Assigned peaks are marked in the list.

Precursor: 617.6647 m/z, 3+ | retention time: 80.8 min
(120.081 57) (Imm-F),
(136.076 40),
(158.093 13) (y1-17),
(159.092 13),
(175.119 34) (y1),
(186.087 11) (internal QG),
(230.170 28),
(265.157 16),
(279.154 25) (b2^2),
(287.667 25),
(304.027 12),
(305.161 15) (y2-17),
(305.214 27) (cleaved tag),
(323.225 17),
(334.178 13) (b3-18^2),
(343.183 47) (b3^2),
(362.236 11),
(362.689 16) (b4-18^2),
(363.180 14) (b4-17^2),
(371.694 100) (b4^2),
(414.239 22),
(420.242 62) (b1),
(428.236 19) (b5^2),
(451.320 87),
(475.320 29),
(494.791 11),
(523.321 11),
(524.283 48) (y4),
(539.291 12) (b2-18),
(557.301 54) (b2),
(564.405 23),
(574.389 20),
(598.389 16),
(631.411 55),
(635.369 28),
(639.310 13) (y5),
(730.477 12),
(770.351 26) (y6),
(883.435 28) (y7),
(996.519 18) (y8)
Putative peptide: (tmtpro)-N(deam)HQGLLLMDTTFR
How sure: 0.99
Modified residues: a TMTpro tag on the N-terminus and deamidation on N1 | Chemical formula: C75[13C]7H132N20[15N]2O24S | Calculated monoisotopic mass: 1849.9681 Da | Precursor mass error: +2.2 ppm | Explained intensity: 58% | Cleavages seen: 10 of 12 | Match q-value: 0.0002 | Source protein: Pyruvate carboxylase, mitochondrial (Pc, P52873) | Precursor neutral mass: 1849.972 Da | Stretches of unproven order: T10-F12

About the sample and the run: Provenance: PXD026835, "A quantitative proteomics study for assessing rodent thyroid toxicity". Sample species: Rattus norvegicus. The sample: strain: Wistar (RjHan:WI), male; material: liver; fraction: 1. Proteolysis: trypsin. Fragment spectra were generated by HCD and measured on Q Exactive HF.